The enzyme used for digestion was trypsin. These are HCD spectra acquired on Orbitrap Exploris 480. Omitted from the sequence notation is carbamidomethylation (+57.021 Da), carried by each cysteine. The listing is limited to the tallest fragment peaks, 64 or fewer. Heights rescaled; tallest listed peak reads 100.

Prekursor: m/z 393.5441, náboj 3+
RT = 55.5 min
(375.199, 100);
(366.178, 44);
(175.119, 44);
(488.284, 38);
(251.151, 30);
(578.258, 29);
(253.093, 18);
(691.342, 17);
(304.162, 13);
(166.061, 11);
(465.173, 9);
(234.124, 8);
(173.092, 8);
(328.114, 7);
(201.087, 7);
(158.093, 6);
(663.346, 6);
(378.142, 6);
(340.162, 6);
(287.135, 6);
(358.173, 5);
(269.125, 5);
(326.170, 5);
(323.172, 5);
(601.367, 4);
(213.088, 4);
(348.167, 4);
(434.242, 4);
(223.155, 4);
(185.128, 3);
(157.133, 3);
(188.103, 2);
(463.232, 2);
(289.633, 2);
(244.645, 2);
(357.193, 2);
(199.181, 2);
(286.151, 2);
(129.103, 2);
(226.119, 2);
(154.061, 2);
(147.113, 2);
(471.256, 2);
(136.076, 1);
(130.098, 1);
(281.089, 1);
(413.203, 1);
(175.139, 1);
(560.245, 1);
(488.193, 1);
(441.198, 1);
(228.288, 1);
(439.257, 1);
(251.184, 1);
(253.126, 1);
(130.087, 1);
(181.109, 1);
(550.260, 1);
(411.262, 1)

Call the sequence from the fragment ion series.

The precursor is at m/z 393.5441, its charge is 3+, and its neutral mass is 1177.610 Da.

y series (read from the C-terminus; start 19.018, water plus a proton):
y1 175.119: +156.101 = R
y2 304.162: +129.043 = E
y3 375.199: +71.037 = A
y4 488.284: +113.085 = L/I
y5 601.367: +113.083 = L/I
Final y -> MH+: 577.25 = an unresolved gap

We read the b series from the N-terminus, starting from a proton (1.007):
b2 251.151: +250.144 = tentatively H + L/I, order unknown
b3 366.178: +115.027 = D
b4 463.232: +97.054 = P
b5 578.258: +115.026 = D
b6 691.342: +113.084 = L/I

These singly charged ions give only part of the sequence: [250.144]DPDLLAER. L stands for leucine or isoleucine, which have the same mass.

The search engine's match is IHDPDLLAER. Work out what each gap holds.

250.144 Da is IH, whose residues add up to 250.143.
Total: 1177.609 Da calculated, 1177.610 Da from the precursor.

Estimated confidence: almost certain, 99%
Interpreted peaks: 175.119 [y1] | 304.162 [y2] | 375.199 [y3] | 188.103 [y3^2+] | 488.284 [y4] | 244.645 [y4^2+] | 601.367 [y5] | 251.151 [b2] | 366.178 [b3] | 463.232 [b4] | 578.258 [b5] | 289.633 [b5^2+] | 691.342 [b6] | 158.093 [y1-NH3] | 286.151 [y2-H2O] | 287.135 [y2-NH3] | 358.173 [y3-NH3] | 471.256 [y4-NH3] | 348.167 [b3-H2O] | 560.245 [b5-H2O] | 223.155 [a2] | 550.260 [a5] | 663.346 [a6] | 157.133 [internal LA-CO] | 173.092 [internal AE-CO] | 185.128 [internal LA] | 201.087 [internal AE] | 213.088 [internal DP] | 253.093 [internal HD] | 326.170 [internal PDL] | 328.114 [internal DPD] | 439.257 [internal PDLL] | 441.198 [internal DPDL] | 465.173 [internal HDPD]